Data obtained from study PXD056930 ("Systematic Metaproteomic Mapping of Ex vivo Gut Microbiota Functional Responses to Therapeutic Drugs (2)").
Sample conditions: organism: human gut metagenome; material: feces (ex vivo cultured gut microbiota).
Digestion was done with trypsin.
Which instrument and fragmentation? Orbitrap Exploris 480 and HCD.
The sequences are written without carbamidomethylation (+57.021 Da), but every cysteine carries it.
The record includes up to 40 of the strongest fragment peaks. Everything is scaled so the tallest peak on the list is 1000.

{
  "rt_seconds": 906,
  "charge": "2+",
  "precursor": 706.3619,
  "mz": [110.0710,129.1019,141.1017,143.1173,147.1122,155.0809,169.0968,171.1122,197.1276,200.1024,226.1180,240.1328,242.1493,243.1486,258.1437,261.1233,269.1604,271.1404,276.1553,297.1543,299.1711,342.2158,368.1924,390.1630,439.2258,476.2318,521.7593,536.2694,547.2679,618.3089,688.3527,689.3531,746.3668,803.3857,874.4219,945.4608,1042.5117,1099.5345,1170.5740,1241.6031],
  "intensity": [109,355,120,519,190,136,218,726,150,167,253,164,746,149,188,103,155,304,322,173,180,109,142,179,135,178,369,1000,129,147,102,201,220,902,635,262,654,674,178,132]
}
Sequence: AVAGPAAGGAAAAAEEK
Certainty: favoured, 65%
Also possible: AVAGAPAGGAAAAAEEK, outside chance, 30%
The order of two neighbouring residues is in doubt.
Neutral mass: 1410.709 Da
Fragment ions under the best match: 129.1019 (y1-H2O) | 141.1017 (internal-PA-CO) | 143.1173 (a2) | 147.1122 (y1) | 155.0809 (internal-GP) | 169.0968 (internal-PA) | 171.1122 (b2) | 200.1024 (internal-AAG) | 226.1180 (internal-AGP) | 240.1328 (internal-PAA) | 242.1493 (b3) | 258.1437 (y2-H2O) | 271.1404 (internal-GAAA) | 276.1553 (y2) | 297.1543 (internal-AGPA) | 299.1711 (b4) | 476.2318 (y4) | 547.2679 (y5) | 618.3089 (y6) | 689.3531 (y7) | 874.4219 (y10) | 945.4608 (y11) | 1170.5740 (y14) | 1241.6031 (y15)